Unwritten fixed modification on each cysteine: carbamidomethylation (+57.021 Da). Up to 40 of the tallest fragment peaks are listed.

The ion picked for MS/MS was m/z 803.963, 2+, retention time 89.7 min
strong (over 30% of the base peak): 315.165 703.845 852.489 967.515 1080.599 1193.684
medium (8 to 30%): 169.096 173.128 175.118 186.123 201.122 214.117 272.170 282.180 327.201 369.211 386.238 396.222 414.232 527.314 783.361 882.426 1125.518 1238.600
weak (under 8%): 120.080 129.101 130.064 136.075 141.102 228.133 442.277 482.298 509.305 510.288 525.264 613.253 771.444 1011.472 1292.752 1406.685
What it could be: {"SLNVLLDPALEAVPR": "very strong"}
Modified residues: none | Matched intensity: 61% | Cleavages seen: 8 of 14 | Precursor neutral mass: 1605.911 Da
Assigned peaks:
y(1)	175.118
y(2)	272.170
y(4)	442.277
y(9)	967.515
y(10)	1080.599
y(11)	1193.684
y(12)	1292.752
b(2)	201.122
b(3)	315.165
b(4)	414.232
b(5)	527.314
b(4)-18	396.222
b(5)-18	509.305
b(5)-17	510.288
a(2)	173.128
a(4)	386.238
int(PA-28)	141.102
int(PA)	169.096
int(NV-28)	186.123
int(NV)	214.117
int(LN)	228.133
int(PAL)	282.180
int(LNV)	327.201

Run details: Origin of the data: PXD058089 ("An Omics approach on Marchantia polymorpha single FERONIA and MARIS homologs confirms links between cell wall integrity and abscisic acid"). The sample was prepared from Marchantia polymorpha. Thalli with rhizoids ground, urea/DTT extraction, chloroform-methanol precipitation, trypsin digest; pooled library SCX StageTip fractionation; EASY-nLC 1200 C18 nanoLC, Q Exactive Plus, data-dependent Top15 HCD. Experimental condition: run type: fraction series; material: thallus with rhizoids; pooled conditions: Tak-1, Tak-2, Mpfer-1, Mpmri-1; extract: strong cation exchange fractionation; fraction: SCX fraction 8. The peptides result from digestion with trypsin. The measurements used Q Exactive Plus as the mass spectrometer and HCD for fragmentation.